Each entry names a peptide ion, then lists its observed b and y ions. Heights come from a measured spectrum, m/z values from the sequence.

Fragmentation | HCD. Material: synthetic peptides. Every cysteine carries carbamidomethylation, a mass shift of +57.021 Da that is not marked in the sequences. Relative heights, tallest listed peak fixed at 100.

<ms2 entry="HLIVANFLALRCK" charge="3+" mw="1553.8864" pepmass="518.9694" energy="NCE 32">
<masses>147.113 251.150 267.674 288.668 307.143 324.187 324.695 364.234 380.729 398.229 454.263 454.771 463.245 463.303 490.290 511.284 534.340 546.803 576.329 596.337 647.366 648.383 652.879 709.421 760.450 795.451 907.518 908.535 1021.561 1092.598 1191.667</masses>
<heights>11 40 3 3 4 11 4 12 11 5 7 4 7 19 2 6 21 9 26 14 100 81 24 12 40 34 12 8 6 11 3</heights>
<assignment>"y1" "b2" "b5++" "y4++" "y2" "y5++" "b6++" "b3" "y6++" "b7++" "y7++" "b8++" "y3" "b4" "b9++" "y8++" "b5" "y9++" "y4" "y10++" "y5" "b6" "y11++" "y12++" "y6" "b7" "y7" "b8" "y8" "y9" "y10"</assignment>
</ms2>

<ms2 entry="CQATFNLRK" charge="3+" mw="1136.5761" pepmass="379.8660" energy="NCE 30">
<masses>147.113 208.653 265.674 289.096 303.214 339.208 360.134 389.732 416.298 425.251 461.181 489.280 530.341 677.409 778.457 849.494</masses>
<heights>20 3 5 37 16 37 30 43 47 26 16 2 100 52 15 3</heights>
<assignment>"y1" "y3++" "y4++" "b2" "y2" "y5++" "b3" "y6++" "y3" "y7++" "b4" "y8++" "y4" "y5" "y6" "y7"</assignment>
</ms2>

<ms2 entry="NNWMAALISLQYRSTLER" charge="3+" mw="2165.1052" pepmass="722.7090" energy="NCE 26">
<masses>175.119 229.093 415.172 546.213 583.320 617.250 626.836 683.378 739.920 775.438 810.957 876.477 969.517</masses>
<heights>3 32 33 4 3 3 15 24 26 51 98 100 61</heights>
<assignment>"y1" "b2" "b3" "b4" "y9++" "b5" "y10++" "y11++" "y12++" "y13++" "y14++" "y15++" "y16++"</assignment>
</ms2>